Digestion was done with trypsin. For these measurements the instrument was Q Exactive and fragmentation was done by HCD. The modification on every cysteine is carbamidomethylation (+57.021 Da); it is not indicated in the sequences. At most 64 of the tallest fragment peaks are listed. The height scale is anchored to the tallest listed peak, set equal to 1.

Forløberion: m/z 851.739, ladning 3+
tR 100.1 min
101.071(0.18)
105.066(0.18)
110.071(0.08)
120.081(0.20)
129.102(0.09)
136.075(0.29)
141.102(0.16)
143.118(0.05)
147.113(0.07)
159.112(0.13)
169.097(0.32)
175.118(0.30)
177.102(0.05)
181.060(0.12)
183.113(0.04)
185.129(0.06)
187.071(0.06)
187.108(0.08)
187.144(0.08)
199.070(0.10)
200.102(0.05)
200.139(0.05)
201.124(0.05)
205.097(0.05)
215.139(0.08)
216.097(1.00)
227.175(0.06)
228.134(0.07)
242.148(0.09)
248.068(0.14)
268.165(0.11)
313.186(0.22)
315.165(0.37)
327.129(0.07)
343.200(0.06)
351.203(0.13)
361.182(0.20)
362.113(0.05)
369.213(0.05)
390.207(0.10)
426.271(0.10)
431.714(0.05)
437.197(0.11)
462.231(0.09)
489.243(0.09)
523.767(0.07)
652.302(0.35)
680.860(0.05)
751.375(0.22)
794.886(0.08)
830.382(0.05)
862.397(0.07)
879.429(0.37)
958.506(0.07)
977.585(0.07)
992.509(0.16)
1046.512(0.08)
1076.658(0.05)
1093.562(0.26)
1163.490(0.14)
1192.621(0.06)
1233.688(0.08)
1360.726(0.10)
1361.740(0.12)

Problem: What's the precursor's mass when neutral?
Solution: Applying (m/z − 1.00728) × 3 yields 2552.195 Da.

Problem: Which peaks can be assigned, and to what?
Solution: 175.12 y1 | 361.18 y3 | 489.24 y4 | 652.30 y5 | 751.38 y6 | 879.43 y7 | 992.51 y8 | 1093.56 y9 | 1192.62 y10 | 1360.73 y12 | 680.86 y12²⁺ | 1046.51 y19²⁺ | 216.10 b2 | 315.17 b3 | 462.23 b4 | 862.40 y7-NH3 | 431.71 y7-NH3²⁺ | 199.07 b2-NH3 | 141.10 internal-PA-CO | 169.10 internal-PA | 183.11 internal-VT-H2O | 187.07 internal-AD | 187.14 internal-TI-CO | 200.14 internal-QV-CO | 201.12 internal-VT | 215.14 internal-TI | 228.13 internal-QV | 242.15 internal-IQ | 268.17 internal-PAV | 369.21 internal-PAVT | 101.07 immonium Q | 120.08 immonium F | 136.08 immonium Y | 1361.74 y12 M+1

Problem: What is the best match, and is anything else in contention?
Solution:
#1 SQVFSTADDNQPAVTIQVYQGER (confidence 99%)

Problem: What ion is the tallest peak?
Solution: The peak at m/z 216.097 is b2: the first 2 residues (SQ), charge 1+.

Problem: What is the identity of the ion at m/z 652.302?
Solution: The peak at m/z 652.302 belongs to y5, i.e. the last 5 residues (YQGER), charge 1+.